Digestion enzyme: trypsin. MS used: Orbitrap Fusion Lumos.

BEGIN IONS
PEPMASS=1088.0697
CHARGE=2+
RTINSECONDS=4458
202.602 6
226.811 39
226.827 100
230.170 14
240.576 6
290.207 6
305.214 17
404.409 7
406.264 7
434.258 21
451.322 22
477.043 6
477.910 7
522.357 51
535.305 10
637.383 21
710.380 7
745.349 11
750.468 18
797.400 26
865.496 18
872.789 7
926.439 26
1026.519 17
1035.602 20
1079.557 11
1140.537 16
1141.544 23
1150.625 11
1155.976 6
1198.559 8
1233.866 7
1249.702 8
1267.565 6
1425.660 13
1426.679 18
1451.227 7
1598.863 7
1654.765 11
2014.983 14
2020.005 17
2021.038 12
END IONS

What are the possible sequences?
{"(tmtpro)-ETFDEVDGIDIDAK(tmtpro)": "99%"}

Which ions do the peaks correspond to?
- 305.214: tag ion
- 406.264: a1
- 434.258: b1
- 451.322: y1
- 522.357: y2
- 535.305: b2
- 637.383: y3
- 750.468: y4
- 797.400: b4
- 865.496: y5
- 926.439: b5
- 1035.602: y7
- 1079.557: p-NH3^2
- 1140.537: b7
- 1150.625: y8
- 1249.702: y9
- 1425.660: b10